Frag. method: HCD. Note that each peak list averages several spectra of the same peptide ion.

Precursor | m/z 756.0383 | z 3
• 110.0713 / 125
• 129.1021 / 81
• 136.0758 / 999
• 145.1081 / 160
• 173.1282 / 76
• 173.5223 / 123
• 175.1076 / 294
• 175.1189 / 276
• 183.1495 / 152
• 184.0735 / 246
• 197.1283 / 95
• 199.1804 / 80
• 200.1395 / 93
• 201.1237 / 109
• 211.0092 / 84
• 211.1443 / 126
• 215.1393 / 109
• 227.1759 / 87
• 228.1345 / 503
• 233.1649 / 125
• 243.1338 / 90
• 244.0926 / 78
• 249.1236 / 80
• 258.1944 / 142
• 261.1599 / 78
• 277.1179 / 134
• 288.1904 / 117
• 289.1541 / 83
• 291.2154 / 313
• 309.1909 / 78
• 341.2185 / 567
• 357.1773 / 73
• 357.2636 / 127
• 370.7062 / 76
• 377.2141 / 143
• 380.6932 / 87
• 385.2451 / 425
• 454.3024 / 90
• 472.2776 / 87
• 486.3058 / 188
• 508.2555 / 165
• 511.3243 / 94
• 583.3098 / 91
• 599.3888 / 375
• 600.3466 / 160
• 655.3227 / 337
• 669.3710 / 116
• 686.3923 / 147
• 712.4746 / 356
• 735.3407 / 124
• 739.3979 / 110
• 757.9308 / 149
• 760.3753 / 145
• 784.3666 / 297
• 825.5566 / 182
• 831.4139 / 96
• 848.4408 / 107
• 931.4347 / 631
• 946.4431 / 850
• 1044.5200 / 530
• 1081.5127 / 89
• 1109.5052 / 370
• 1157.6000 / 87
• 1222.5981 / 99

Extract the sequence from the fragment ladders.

The precursor, m/z 756.0383 with charge state 3+, has neutral mass 2265.093 Da.

y series, read from the C-terminus, beginning at water plus a proton (19.018):
y1 175.1189: +156.1011 = R
y3 377.2141: +202.0952 = a mass that would fit A + M, or C + V, or T + T
y4 508.2555: +131.0414 = M
y5 655.3227: +147.0672 = F
y6 784.3666: +129.0439 = E
y7 931.4347: +147.0681 = F
y8 1044.5200: +113.0853 = L/I
y9 1157.6000: +113.0800 = L/I
Step from the last y ion to MH+: 1108.50 = a gap, left open

b ladder, read from the N-terminal end, beginning with a proton (1.007):
b1 258.1944: +257.1871 = L/I with the terminal +144.10
b2 357.2636: +99.0692 = V
b3 486.3058: +129.0422 = E
b4 600.3466: +114.0408 = N
b 760.3753: +160.0287 = a mass that would fit C + G
b 831.4139: +71.0386 = A
b 946.4431: +115.0292 = D
b 1109.5052: +163.0621 = Y
b 1222.5981: +113.0929 = L/I

These steps get as far as (+144.10)-LVEN{160.0287}ADYLLFEFM{202.0952}R, leaving the gaps open. Any L could be I.

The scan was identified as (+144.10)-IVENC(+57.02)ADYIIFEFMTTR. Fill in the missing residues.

Gap 160.0287 -> C(+57.02) (160.031)
Gap 202.0952 -> TT (202.095)
Whole peptide: calculated 2265.093 Da, measured 2265.093.

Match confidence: high, 99%
Fragment ions:
- 136.08: Imm-Y
- 145.11: intact tag
- 175.12: y1
- 199.18: int. II-28
- 227.18: int. II
- 233.16: int. IF-28
- 244.09: int. EN
- 249.12: int. FE-28
- 258.19: b1
- 261.16: int. IF
- 277.12: int. FE
- 357.26: b2
- 377.21: y3
- 486.31: b3
- 508.26: y4
- 600.35: b4
- 655.32: y5
- 760.38: b5
- 784.37: y6
- 831.41: b6
- 931.43: y7
- 946.44: b7
- 1044.52: y8
- 1081.51: a8
- 1109.51: b8
- 1157.60: y9
- 1222.60: b9